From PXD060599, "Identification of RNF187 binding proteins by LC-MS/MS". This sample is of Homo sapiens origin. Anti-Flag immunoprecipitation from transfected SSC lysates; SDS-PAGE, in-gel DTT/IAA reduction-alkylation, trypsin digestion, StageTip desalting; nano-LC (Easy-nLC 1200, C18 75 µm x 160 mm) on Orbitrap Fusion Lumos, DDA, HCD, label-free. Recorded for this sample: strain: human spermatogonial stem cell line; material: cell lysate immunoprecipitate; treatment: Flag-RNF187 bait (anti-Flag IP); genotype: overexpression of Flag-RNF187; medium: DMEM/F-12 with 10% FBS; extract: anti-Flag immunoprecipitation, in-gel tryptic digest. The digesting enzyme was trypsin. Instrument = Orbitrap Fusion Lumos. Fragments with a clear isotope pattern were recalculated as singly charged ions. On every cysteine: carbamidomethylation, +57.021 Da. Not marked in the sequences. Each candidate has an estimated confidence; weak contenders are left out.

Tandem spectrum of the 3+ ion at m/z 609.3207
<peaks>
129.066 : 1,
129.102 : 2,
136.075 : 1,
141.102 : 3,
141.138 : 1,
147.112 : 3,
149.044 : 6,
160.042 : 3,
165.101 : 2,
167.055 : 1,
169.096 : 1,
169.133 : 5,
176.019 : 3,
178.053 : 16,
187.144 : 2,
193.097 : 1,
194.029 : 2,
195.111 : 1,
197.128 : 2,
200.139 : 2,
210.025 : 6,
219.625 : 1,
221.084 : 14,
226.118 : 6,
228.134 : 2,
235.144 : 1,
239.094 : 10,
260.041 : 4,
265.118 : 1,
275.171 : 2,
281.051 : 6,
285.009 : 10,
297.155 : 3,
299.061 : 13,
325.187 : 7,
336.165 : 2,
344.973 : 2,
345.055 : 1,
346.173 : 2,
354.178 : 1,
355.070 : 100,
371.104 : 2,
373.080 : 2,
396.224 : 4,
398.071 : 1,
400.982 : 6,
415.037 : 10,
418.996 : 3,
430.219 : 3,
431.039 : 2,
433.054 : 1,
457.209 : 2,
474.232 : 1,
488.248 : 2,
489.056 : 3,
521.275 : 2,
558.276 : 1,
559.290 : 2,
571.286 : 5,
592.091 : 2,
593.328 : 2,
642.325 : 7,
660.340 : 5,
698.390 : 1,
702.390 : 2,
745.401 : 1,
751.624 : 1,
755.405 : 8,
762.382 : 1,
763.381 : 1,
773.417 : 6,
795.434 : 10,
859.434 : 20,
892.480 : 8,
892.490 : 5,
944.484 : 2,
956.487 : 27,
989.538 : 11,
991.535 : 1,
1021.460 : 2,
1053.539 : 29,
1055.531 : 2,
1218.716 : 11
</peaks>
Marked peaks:
- 1053.539: y9
- 956.487: y8
- 859.434: y7
- 755.405: b7-H2O
- 642.325: b6-H2O
- 325.187: internal PQV
- 773.417: b7
- 660.340: b6
- 396.224: b4
- 430.219: y7(2+)
- 297.155: b3
- 147.112: y1
- 141.102: a2
- 488.248: internal PQVY
- 129.102: y1-H2O
- 200.139: y2-H2O
- 559.290: b5
- 169.096: b2
- 136.075: imm Y
- 762.382: y6
Sequence: APQVYTIPPPK(+27.99)EQMAK
Assignment confidence: fairly high
PTMs: formylation on K11; Calculated monoisotopic mass: 1824.9444 Da; Error: -2.3 ppm; Intensity explained: 29%; Backbone bonds with an ion: 10 of 15; Neutral mass: 1824.940 Da; Stretches of unproven order: A1-P2, K11-A15